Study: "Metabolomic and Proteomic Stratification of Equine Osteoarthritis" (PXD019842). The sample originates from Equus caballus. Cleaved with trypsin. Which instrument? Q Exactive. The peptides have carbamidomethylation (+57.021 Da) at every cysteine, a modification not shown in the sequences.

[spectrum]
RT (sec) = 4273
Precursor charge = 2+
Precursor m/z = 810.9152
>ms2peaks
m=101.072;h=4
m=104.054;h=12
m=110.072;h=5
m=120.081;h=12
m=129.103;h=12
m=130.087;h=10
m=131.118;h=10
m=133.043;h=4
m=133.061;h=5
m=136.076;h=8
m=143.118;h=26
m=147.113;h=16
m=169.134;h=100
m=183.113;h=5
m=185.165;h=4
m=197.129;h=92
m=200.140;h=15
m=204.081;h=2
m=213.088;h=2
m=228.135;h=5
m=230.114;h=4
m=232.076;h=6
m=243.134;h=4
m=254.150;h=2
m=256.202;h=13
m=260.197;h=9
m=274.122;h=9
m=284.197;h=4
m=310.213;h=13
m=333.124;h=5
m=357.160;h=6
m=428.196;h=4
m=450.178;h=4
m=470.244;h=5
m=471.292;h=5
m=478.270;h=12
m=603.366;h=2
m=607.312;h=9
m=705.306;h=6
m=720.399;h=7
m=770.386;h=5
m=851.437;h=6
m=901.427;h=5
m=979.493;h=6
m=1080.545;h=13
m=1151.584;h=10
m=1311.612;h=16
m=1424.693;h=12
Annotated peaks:
imm(Q): 101.072
imm(M): 104.054
y1-H2O: 129.103
y1-NH3: 130.087
imm(C(cam)): 133.043
y1: 147.113
a2: 169.134
b2: 197.129
int CA-CO: 204.081
int TQ: 230.114
int CA: 232.076
int LE: 243.134
y2: 260.197
int IC: 274.122
b3: 310.213
int CAT: 333.124
b4: 470.244
y4: 478.270
y5: 607.312
y6: 720.399
b7: 770.386
y7: 851.437
b8: 901.427
y8: 979.493
y9: 1080.545
y10: 1151.584
y11: 1311.612
y12: 1424.693
Match: PVICATQMLESMIK, 0.99
Modifications: only the fixed ones; Calculated mass: 1619.8085 Da; Precursor error: +4.5 ppm; Matched intensity: 74%; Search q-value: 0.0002; Protein match: Pyruvate kinase (PKM, A0A3Q2I196); Residues the ladder does not order: P1-V2, S11-M12